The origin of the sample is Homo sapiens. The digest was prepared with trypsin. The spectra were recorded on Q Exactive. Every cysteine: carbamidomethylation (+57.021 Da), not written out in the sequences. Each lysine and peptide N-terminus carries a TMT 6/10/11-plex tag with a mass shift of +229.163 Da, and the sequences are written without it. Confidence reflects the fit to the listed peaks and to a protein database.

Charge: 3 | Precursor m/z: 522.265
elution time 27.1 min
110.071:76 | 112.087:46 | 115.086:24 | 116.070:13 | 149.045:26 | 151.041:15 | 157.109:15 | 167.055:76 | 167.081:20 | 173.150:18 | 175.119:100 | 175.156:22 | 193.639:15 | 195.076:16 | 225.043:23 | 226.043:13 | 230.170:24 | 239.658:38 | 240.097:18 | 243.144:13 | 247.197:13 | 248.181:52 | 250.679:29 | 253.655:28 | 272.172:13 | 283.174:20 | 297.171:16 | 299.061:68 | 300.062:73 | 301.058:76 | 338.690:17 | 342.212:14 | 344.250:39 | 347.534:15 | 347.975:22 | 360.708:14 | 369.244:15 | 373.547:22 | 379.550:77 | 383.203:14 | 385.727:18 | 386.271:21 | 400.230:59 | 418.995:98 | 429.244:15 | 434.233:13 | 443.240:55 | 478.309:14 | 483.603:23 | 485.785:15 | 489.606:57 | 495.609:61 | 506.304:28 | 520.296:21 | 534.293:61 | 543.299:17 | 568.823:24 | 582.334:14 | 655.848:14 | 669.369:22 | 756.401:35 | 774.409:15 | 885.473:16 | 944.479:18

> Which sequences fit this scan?
1. RHSTSSLS(+79.97)PQR, high

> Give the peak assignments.
175.119 is y1; 400.230 is y3; 386.271 is b1; 193.639 is b1++; 885.473 is b6; 443.240 is b6++; 157.109 is y1-H2O; 383.203 is y3-NH3; 582.334 is y5-H3PO4; 669.369 is y6-H3PO4; 756.401 is y7-H3PO4; 944.479 is y9-H3PO4; 506.304 is b2-NH3; 253.655 is b2-NH3++; 297.171 is b3-NH3++; 434.233 is b6-H2O++; 534.293 is b8-H3PO4++; 489.606 is p-H3PO4+++; 110.071 is immonium H; 112.087 is immonium R-NH3; 230.170 is intact tag

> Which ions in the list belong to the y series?
y1 and y3.

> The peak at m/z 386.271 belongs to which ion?
m/z 386.271: b1, the first residue (R), charge 1+.